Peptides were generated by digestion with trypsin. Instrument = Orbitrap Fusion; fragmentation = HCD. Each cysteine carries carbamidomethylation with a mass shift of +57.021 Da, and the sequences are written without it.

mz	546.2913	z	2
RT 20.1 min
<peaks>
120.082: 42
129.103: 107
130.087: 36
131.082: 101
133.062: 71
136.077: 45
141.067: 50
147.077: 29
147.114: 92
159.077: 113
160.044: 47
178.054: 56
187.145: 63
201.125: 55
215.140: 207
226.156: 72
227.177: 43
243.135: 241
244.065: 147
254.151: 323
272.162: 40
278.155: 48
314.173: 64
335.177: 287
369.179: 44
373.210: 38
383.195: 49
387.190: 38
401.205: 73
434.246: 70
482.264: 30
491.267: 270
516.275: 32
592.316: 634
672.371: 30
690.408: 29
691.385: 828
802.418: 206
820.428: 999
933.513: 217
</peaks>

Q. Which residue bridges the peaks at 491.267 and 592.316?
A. The gap amounts to 101.049; the matching residue is threonine (T) at residue mass 101.048.

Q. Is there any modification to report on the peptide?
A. None.

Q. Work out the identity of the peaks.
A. 129.103 is y1-H2O, 130.087 is y1-NH3, 131.082 is a2, 141.067 is b2-H2O, 147.114 is y1, 159.077 is b2, 187.145 is internal-TI-CO, 201.125 is internal-VT, 215.140 is internal-TI, 243.135 is internal-IE, 254.151 is b3-H2O, 272.162 is b3, 278.155 is y2, 335.177 is y3, 373.210 is a4, 383.195 is b4-H2O, 387.190 is internal-EVTG, 401.205 is b4, 434.246 is y4, 482.264 is b5-H2O, 491.267 is y5, 592.316 is y6, 691.385 is y7, 802.418 is y8-H2O, 820.428 is y8, 933.513 is y9

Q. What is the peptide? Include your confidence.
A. {"GTIEVTGVGMK": "very high"}